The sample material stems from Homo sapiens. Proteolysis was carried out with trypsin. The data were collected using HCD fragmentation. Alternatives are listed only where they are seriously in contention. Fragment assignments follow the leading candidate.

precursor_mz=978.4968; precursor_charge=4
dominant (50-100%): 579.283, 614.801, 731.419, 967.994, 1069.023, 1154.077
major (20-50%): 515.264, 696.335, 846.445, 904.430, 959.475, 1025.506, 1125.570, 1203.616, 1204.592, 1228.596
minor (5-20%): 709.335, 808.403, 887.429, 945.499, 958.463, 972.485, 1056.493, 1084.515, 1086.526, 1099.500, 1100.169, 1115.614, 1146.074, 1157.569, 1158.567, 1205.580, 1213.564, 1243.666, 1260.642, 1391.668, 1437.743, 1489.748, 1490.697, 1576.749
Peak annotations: 731.419 = y6+, 846.445 = y7+ +D, 1115.614 = y10+ +GLV, 1243.666 = y11+ +Q, 1437.743 = y13+ +GH, 967.994 = y18++, 1025.506 = y19++ +D, 1069.023 = y20++ +S, 1125.570 = y21++ +I, 1154.077 = y22++ +G, 1203.616 = y23++ +V, 515.264 = b5+, 887.429 = b9+, 958.463 = b10+ +A, 1086.526 = b11+ +Q, 1157.569 = b12+ +A, 1228.596 = b13+ +A, 1391.668 = b14+ +Y, 959.475 = y18-NH3++, 1158.567 = b12+ isotope
Proposed sequence: ALC[Carbamidomethyl]GLTEAAAQAAYLVGISDPNSQAGHQGLVDPIQFAR picked at isotope +1 (0.90)
Modifications: carbamidomethylation on C3
Elemental formula: C170H269N49O55S
Calculated mass: 3908.9479 Da
Intensity explained: 63%
Backbone bonds with an ion: 18 of 37
Protein's organism: Homo sapiens